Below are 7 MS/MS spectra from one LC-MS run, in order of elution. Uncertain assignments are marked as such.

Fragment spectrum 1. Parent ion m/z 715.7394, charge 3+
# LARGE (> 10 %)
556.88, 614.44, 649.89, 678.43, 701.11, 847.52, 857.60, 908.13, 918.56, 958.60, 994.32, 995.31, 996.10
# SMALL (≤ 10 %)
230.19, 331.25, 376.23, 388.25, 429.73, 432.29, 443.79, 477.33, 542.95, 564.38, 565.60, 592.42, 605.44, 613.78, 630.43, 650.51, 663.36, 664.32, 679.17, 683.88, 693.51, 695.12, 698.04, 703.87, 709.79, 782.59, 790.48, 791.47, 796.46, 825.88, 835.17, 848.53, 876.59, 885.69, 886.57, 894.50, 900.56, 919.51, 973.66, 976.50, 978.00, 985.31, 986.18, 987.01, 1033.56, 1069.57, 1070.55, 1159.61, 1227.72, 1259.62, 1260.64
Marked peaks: b1 at 331.25; y1 at 376.23; b2 at 432.29; b4^2 at 443.79; y2 at 477.33; b6^2 at 556.88; y3 at 564.38; b7^2 at 614.44; y10^2 at 630.43; b8^2 at 649.89; b9^2 at 678.43; y4 at 693.51; precursor-H2O^3 at 709.79; y5 at 790.48; b11^2 at 791.47; b12^2 at 835.17; y6 at 847.52; y12^2 at 857.60; b13-H2O^2 at 876.59; b13^2 at 885.69; b4 at 886.57; y13^2 at 908.13; y7 at 918.56; y7 iso1 at 919.51; y8 at 1033.56; b7 at 1227.72; y10 at 1259.62; y10 iso1 at 1260.64
Putative peptide: [TMT6plex]-TTPK[TMT6plex]PEDAGPESTK[TMT6plex], confident, 99%
Calculated mass: 2144.1933 Da; Source protein: Transcriptional repressor NF-X1 (NFX1, Q12986); Protein's organism: Homo sapiens; Precursor neutral mass: 2144.196 Da

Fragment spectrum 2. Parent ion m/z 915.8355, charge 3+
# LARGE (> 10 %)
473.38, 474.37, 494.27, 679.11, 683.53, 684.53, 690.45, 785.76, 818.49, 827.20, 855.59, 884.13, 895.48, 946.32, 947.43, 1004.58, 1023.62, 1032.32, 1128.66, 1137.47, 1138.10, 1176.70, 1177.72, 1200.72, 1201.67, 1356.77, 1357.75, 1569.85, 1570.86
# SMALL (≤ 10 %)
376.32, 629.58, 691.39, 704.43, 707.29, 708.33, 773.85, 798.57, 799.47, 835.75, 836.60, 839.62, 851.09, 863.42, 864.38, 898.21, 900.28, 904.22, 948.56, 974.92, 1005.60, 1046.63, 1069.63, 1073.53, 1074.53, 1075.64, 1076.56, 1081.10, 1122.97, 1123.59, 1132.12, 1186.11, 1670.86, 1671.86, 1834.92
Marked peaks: y1 at 376.32; y2 at 473.38; y2 iso1 at 474.37; b2 at 494.27; b11^2 at 679.11; y4 at 683.53; y4 iso1 at 684.53; b4 at 690.45; b4 iso1 at 691.39; b13^2 at 785.76; y5 at 798.57; y5 iso1 at 799.47; b5 at 818.49; b14-H2O^2 at 827.20; y6 at 855.59; y7-NH3 at 895.48; y16^2 at 900.28; b16^2 at 946.32; b6 at 947.43; b6 iso1 at 948.56; b7 at 1004.58; b7 iso1 at 1005.60; b18^2 at 1032.32; y8 at 1075.64; y8 iso1 at 1076.56; b20^2 at 1137.47; y9 at 1176.70; b21^2 at 1186.11; b9 at 1200.72; b11 at 1356.77; b13 at 1569.85; b14 at 1670.86; b14 iso1 at 1671.86
Putative peptide: [TMT6plex]-YTPVQQ[Deamidated]GPVGVNVTYGGDPIPK[TMT6plex], fairly confident, 85% / [TMT6plex]-YTPVQ[Deamidated]QGPVGVNVTYGGDPIPK[TMT6plex], doubtful, 10%
Calculated mass: 2744.4791 Da; Source protein: Filamin-A (FLNA, P21333); Protein's organism: Homo sapiens; Precursor neutral mass: 2744.485 Da

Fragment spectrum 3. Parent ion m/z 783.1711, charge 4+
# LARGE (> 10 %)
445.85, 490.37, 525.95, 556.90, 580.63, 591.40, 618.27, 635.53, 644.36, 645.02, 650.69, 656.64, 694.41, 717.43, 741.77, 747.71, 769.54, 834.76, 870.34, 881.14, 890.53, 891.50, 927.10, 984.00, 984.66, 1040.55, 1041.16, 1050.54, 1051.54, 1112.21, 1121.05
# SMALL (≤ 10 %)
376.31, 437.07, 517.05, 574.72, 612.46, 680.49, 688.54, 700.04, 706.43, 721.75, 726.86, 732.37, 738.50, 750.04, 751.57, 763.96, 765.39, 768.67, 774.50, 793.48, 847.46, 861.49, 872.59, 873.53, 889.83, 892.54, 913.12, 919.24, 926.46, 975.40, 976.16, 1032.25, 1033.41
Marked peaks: y1 at 376.31; y6^2 at 445.85; y2 at 490.37; y7^2 at 525.95; b17^3 at 556.90; b18^3 at 580.63; y3 at 591.40; b19^3 at 618.27; b13^2 at 644.36; b20^3 at 656.64; b21^3 at 694.41; y4 at 706.43; b22^3 at 747.71; y5 at 793.48; b17^2 at 834.76; y14^2 or y6-NH3 at 873.53; y6 at 890.53; y6 iso1 at 891.50; b19^2 at 926.46; b20^2 at 984.00; b21^2 at 1040.55; y7 at 1050.54; y7 iso1 at 1051.54; b22^2 at 1121.05
Putative peptide: QVASHVGLHSASIPGILALDLC[Carbamidomethyl]PSDTNK[TMT6plex], confident, 99%
Calculated mass: 3128.6491 Da; Source protein: Pre-mRNA-processing factor 19 (PRPF19, Q9UMS4); Protein's organism: Homo sapiens; Precursor neutral mass: 3128.655 Da

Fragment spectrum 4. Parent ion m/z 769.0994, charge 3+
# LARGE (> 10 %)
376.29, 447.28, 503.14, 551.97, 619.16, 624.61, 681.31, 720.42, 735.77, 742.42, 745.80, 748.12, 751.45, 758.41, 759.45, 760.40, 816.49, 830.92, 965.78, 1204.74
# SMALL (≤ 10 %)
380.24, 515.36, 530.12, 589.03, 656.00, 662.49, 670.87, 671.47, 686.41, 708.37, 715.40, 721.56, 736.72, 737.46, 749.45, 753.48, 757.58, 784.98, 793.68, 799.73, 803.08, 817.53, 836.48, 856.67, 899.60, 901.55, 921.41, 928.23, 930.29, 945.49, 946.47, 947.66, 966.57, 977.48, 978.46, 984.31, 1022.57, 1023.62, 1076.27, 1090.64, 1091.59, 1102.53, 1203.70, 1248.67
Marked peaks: y1 at 376.29; y2 at 447.28; b9^2 at 515.36; b10^2 at 589.03; b11^2 at 624.61; y4 at 662.49; b12^2 at 681.31; b5 at 715.40; y5-NH3 at 742.42; b13^2 at 745.80; y13-H2O^2 at 758.41; y5 at 759.45; y6 at 816.49; y6 iso1 at 817.53; y7 at 945.49; y7 iso1 at 946.47; b18^2 at 965.78
Putative peptide: [TMT6plex]-IGSEVGSLGFAIEGPSQAK[TMT6plex], fairly confident, 90%
Calculated mass: 2304.2731 Da; Source protein: Filamin-B (FLNB, O75369); Protein's organism: Homo sapiens; Precursor neutral mass: 2304.276 Da; Termini: one end was not made by the enzyme

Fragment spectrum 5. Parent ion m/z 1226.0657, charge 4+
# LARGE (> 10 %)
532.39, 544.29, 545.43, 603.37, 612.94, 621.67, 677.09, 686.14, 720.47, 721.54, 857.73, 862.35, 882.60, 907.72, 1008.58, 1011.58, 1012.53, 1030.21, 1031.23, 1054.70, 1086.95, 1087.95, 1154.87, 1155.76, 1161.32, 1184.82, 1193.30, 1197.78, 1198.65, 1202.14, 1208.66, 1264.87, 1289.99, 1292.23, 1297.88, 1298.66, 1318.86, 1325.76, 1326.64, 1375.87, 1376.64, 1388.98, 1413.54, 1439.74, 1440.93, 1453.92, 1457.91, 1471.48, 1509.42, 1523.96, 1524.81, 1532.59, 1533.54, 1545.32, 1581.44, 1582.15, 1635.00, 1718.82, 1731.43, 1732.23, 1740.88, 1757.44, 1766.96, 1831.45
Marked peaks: y3 at 532.39; b3 at 544.29; y4 at 603.37; y11^2 at 686.14; b10^2 at 720.47; y12^2 at 721.54; b6 at 882.60; y16^2 at 907.72; b7 at 1011.58; b7 iso1 at 1012.53; y18^2 at 1030.21; y27^3 at 1054.70; y30^3 at 1154.87; y20^2 at 1161.32; b8 at 1197.78; b8 iso1 at 1198.65; y22^2 at 1289.99; y33^3 at 1297.88; b9 at 1325.76; y24^2 at 1375.87; b10 at 1439.74; b10 iso1 at 1440.93; y27^2 at 1581.44; b13 at 1740.88; b29-H2O^2 at 1757.44
Putative peptide: [TMT6plex]-LSNPQIEWQNSTIDS[Phospho]EDGEQFDNMTDGVAEPM[Oxidation]HGSLAGVK[TMT6plex], tentative, 40% / [TMT6plex]-LSNPQIEWQNS[Phospho]TIDSEDGEQFDNMTDGVAEPM[Oxidation]HGSLAGVK[TMT6plex], doubtful, 20% / [TMT6plex]-LSNPQIEWQNST[Phospho]IDSEDGEQFDNMTDGVAEPM[Oxidation]HGSLAGVK[TMT6plex], doubtful, 15%
Precursor neutral mass: 4900.234 Da

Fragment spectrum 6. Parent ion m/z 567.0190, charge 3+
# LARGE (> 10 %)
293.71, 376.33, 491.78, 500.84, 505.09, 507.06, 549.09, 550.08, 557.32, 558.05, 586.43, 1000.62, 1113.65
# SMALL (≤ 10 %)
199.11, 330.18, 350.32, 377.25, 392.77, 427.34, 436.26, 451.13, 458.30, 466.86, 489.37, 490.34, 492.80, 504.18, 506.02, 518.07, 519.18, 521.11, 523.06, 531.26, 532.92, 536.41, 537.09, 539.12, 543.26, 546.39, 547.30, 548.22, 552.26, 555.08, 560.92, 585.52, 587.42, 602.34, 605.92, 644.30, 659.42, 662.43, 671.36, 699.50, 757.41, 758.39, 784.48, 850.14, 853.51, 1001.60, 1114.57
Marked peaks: y3^2 at 293.71; y4^2 at 350.32; y1 at 376.33; y1 iso1 at 377.25; b5^2 at 392.77; b6-H2O^2 at 427.34; b6^2 at 436.26; y2 at 489.37; y2 iso1 at 490.34; b7-H2O^2 at 491.78; b7^2 at 500.84; b8^2 at 557.32; y3 at 586.43; y3 iso1 at 587.42; b9^2 at 605.92; b10^2 at 662.43; y4 at 699.50; b5 at 784.48; b7 at 1000.62; b7 iso1 at 1001.60; b8 at 1113.65; b8 iso1 at 1114.57
Putative peptide: [TMT6plex]-AQEILSQ[Deamidated]LPIK[TMT6plex], confident, 99%
Calculated mass: 1698.0333 Da; Source protein: Glutaredoxin-1 (GLRX, P35754); Protein's organism: Homo sapiens; Precursor neutral mass: 1698.035 Da

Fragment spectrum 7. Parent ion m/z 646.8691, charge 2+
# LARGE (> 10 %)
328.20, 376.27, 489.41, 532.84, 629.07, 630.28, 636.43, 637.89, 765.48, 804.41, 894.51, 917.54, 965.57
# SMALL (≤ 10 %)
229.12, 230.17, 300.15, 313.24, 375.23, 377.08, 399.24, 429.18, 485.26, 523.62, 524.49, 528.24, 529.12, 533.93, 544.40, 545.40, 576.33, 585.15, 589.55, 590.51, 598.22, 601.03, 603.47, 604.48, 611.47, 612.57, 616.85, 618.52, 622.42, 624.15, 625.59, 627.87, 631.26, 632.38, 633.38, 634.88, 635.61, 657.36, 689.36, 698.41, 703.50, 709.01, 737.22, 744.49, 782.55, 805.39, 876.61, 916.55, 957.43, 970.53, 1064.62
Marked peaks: b2 at 229.12; b3 at 328.20; y1 at 376.27; y1 iso1 at 377.08; y7^2 at 532.84; y3 at 590.51; precursor-H2O^2 at 637.89; b6 at 703.50; b8 at 917.54; y6 at 965.57; y7 at 1064.62
Putative peptide: EVVFVEDVK[TMT6plex], tentative, 40%
Precursor neutral mass: 1291.724 Da

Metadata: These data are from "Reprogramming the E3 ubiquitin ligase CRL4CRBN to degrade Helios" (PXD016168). Sample: Homo sapiens. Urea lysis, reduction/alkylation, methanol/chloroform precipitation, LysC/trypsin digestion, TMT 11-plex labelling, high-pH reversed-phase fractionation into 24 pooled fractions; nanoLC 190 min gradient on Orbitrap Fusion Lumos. Digestion: trypsin. Acquired on Orbitrap Fusion Lumos with CID. Fragments were measured at unit resolution, so match them within 0.5 m/z.